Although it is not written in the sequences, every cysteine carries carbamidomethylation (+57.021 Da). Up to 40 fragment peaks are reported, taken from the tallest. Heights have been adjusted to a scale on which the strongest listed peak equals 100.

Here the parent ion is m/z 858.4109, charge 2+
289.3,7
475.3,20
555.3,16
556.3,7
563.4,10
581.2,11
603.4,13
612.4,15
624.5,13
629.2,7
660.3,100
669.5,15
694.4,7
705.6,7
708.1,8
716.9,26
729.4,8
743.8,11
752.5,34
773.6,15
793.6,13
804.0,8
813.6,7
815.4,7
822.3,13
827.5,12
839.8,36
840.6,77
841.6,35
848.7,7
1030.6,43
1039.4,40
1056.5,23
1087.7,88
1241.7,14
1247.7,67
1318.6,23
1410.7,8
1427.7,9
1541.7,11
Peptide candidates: {"VLANACGPCIGQWNR": "almost certain"}
Molecular formula: C72H114N24O21S2; Theoretical neutral mass: 1714.8032 Da; Precursor mass error: +2.4 ppm; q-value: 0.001; Precursor neutral mass: 1714.807 Da
Peak labels:
289.3,7 y2
475.3,20 y3
555.3,16 unassigned
556.3,7 unassigned
563.4,10 unassigned
581.2,11 unassigned
603.4,13 y4
612.4,15 b6-NH3
624.5,13 y10++
629.2,7 b6
660.3,100 y5
669.5,15 b7-NH3
694.4,7 unassigned
705.6,7 unassigned
708.1,8 unassigned
716.9,26 y12++
729.4,8 unassigned
743.8,11 unassigned
752.5,34 y13++
773.6,15 y6
793.6,13 unassigned
804.0,8 unassigned
813.6,7 unassigned
815.4,7 unassigned
822.3,13 unassigned
827.5,12 unassigned
839.8,36 unassigned
840.6,77 unassigned
841.6,35 unassigned
848.7,7 unassigned
1030.6,43 y8
1039.4,40 unassigned
1056.5,23 b10
1087.7,88 y9
1241.7,14 b12
1247.7,67 y10
1318.6,23 y11
1410.7,8 b13-NH3
1427.7,9 b13
1541.7,11 b14

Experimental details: The sample was obtained from Saccharomyces cerevisiae. Experimental condition: material: daughter cells; treatment: alpha-factor synchronization; time: one cell cycle after G1 release; fraction: fraction 22. Proteins were digested with trypsin. Spectra from LTQ Orbitrap. The fragment scans are low resolution (about ±0.5 m/z).